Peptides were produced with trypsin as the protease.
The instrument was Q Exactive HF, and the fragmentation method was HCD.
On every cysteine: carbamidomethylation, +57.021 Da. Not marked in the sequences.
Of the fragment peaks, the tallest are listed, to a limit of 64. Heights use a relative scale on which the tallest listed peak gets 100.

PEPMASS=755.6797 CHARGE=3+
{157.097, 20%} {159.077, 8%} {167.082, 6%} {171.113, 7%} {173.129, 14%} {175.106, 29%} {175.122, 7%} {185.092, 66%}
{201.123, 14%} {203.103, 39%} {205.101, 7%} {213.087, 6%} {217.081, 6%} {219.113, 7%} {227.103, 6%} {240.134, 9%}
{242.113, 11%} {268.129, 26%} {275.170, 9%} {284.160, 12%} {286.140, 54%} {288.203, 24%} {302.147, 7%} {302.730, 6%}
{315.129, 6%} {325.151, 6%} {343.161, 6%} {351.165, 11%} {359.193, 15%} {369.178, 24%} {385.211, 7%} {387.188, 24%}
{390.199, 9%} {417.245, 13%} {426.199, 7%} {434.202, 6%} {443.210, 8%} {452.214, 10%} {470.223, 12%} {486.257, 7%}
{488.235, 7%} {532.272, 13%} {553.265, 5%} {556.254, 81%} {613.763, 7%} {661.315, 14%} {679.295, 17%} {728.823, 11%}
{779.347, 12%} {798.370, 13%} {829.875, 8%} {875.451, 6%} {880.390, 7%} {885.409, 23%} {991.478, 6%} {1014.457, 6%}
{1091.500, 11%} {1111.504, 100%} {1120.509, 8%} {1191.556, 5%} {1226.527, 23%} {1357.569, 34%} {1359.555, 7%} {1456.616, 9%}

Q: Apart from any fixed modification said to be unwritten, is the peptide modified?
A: No, none to report.

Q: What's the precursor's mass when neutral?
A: It comes to 2264.017 Da, via (m/z − 1.00728) × 3.

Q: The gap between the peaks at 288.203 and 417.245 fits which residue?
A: Taking the difference yields 129.042, in agreement with glutamate (E), residue mass 129.043.

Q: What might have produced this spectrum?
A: TTTTTTTTVMDPESHEDEIR (99%)

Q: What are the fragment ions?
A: 175.122: y(1), 288.203: y(2), 417.245: y(3), 532.272: y(4), 661.315: y(5), 798.370: y(6), 885.409: y(7), 443.210: y(7) 2+, 1014.457: y(8), 1111.504: y(9), 556.254: y(9) 2+, 1226.527: y(10), 613.763: y(10) 2+, 1357.569: y(11), 679.295: y(11) 2+, 728.823: y(12) 2+, 779.347: y(13) 2+, 829.875: y(14) 2+, 880.390: y(15) 2+, 203.103: b(2), 434.202: y(7)-H2O 2+, 185.092: b(2)-H2O, 286.140: b(3)-H2O, 387.188: b(4)-H2O, 488.235: b(5)-H2O, 175.106: a(2), 173.129: internal-TV-CO, 201.123: internal-TV, 213.087: internal-DP, 217.081: internal-ES, 227.103: internal-PE

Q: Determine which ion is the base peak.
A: m/z 1111.504 is due to y(9), that is, the last 9 residues (PESHEDEIR), charge 1+.

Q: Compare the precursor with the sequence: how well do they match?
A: m/z (calc) = 755.6778; error = +2.6 ppm.